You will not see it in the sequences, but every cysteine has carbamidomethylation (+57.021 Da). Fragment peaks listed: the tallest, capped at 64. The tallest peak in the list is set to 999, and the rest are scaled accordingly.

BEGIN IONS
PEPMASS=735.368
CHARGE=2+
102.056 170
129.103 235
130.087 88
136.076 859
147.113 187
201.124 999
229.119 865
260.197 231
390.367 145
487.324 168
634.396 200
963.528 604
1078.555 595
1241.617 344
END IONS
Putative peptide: VEYDGGNTFNILK
Estimated confidence: firm, 99%
PTMs: none; Elemental formula: C66H100N16O22; Theoretical neutral mass: 1468.7198 Da; Cleavages seen: 7 of 12; Neutral mass: 1468.721 Da; Termini: one end was not made by the enzyme
Peak identities: immonium E = 102.06 | y1-H2O = 129.10 | y1-NH3 = 130.09 | immonium Y = 136.08 | y1 = 147.11 | a2 = 201.12 | b2 = 229.12 | y2 = 260.20 | y4 = 487.32 | y5 = 634.40 | y9 = 963.53 | y10 = 1078.56 | y11 = 1241.62

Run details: The sample was sourced from Rattus norvegicus. Experimental condition: method: nanoLC-MS/MS, data-dependent acquisition, label-free. The digest was prepared with trypsin.